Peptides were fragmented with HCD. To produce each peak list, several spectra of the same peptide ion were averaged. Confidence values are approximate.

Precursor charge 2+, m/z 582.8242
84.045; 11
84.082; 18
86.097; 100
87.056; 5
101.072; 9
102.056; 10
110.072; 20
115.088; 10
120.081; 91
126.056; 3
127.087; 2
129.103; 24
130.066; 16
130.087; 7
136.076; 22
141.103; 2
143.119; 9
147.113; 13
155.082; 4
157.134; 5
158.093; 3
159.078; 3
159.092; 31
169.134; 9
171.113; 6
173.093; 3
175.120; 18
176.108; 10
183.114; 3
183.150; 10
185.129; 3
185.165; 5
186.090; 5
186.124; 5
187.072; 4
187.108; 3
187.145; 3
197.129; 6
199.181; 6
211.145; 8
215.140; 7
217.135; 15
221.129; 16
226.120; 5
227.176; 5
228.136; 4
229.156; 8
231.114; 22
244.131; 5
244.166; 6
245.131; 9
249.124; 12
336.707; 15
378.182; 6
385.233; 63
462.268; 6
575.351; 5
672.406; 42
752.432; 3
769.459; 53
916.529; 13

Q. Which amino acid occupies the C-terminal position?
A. Arginine [R].

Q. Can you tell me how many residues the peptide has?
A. 10 residues.

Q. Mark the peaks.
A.
175.120,y1 +R
462.268,y4 +STV
575.351,y5 +L
672.406,y6 +P
336.707,y6²⁺
769.459,y7 +P
385.233,y7²⁺
916.529,y8 +F
249.124,b2 +FT
158.093,y1-NH3
752.432,y7-NH3
231.114,b2-H2O
378.182,b3-H2O
221.129,a2
183.150,PL-CO internal
211.145,PL internal
217.135,FP-CO internal
245.131,FP internal
86.097,Imm-L/I
120.081,Imm-F

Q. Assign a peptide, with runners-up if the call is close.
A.
1) FTFPPLSTVR, secure, 99%

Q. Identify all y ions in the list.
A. y1, y4, y5, y6, y7 and y8.